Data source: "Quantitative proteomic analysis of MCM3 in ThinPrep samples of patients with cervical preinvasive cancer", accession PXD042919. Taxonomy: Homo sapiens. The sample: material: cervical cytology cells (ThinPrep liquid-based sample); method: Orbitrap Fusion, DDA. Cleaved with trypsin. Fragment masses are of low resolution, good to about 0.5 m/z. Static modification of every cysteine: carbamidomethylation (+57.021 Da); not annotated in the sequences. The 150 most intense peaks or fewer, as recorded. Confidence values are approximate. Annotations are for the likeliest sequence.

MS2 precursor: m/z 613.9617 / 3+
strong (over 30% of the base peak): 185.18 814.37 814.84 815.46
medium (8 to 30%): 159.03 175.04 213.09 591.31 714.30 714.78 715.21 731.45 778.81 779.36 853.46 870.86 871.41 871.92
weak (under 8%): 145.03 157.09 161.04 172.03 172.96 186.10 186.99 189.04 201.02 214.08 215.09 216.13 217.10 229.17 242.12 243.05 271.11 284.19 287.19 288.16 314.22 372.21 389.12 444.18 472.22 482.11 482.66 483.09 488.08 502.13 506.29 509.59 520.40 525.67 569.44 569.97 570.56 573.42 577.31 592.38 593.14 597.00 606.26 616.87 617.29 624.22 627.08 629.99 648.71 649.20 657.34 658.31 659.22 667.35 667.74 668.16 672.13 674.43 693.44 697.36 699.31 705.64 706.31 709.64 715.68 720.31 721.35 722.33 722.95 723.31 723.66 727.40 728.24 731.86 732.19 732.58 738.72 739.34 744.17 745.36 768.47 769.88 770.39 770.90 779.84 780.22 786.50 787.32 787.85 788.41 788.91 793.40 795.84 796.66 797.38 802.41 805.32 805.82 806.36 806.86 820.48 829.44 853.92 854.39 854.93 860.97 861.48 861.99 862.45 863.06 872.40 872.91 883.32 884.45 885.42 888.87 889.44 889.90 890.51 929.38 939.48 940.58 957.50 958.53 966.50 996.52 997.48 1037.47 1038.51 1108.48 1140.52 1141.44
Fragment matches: y13++ = 814.37 | a2 = 185.18 | y14++ = 870.86 | y11++ = 714.30 | b2 = 213.09 | y12++ = 778.81 | y5 = 591.31 | y1 = 175.04 | y6 = 720.31 | y7 = 883.32 | y5 isotope = 592.38 | y9 = 1140.52 | b8 = 957.50 | y6 isotope = 721.35 | b3 = 284.19 | b8 isotope = 958.53 | y9 isotope = 1141.44
Best candidate: VLAEMREQYEAMAE[Methyl]R
Est. probability: 0.60
Close rivals: VLAEMREQYE[Methyl]AMAER - 0.15